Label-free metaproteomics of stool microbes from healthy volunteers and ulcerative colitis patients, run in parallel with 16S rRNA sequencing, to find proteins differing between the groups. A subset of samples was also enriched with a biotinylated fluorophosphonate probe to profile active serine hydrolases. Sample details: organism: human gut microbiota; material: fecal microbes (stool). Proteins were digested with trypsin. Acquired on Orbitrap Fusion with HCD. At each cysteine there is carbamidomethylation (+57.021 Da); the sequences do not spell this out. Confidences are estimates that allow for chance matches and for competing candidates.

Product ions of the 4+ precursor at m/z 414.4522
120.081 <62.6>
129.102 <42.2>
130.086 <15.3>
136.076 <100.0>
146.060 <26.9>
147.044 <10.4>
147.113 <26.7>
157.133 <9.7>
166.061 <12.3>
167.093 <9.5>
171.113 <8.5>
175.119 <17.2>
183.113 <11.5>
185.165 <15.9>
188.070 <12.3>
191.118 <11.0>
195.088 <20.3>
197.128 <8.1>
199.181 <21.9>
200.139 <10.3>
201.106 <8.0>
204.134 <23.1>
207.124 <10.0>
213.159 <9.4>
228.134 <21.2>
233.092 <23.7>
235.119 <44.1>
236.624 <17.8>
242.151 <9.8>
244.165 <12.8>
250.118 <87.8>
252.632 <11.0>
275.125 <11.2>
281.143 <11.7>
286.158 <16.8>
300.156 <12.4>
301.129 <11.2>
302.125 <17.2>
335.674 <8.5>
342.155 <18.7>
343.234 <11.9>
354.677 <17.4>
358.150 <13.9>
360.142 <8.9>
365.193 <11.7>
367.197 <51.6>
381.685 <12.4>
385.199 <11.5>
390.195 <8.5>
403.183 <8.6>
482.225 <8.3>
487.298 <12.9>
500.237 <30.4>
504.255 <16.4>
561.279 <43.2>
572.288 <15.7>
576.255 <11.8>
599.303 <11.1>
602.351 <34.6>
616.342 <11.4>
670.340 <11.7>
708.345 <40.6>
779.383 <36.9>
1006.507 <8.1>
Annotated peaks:
  136.08 imm. Y
  250.12 a2
  120.08 imm. F
  235.12 PH internal
  561.28 y5
  129.10 y1-H2O
  708.35 y6
  779.38 y7
  500.24 PHHGA internal
  147.11 y1
  204.13 y2
  228.13 GAV internal
  195.09 HG internal
  354.68 y6++
  504.26 y4
  572.29 y11++
  130.09 y1-NH3
  358.15 FGH[+15.9949] internal
  381.69 y7-NH3++
  281.14 y5++
  365.19 HGAV internal
  275.13 HH internal
  301.13 H[+15.9949]F internal
  599.30 PHHGAV internal
  252.63 y4++
  207.12 PH-CO internal
  242.15 AVA internal
  167.09 HG-CO internal
  403.18 HHGA internal
  171.11 AV internal
  390.20 y7++
  1006.51 y10
Proposed peptide: NYPHHGAVAFGH[+15.9949]FGK (0.45)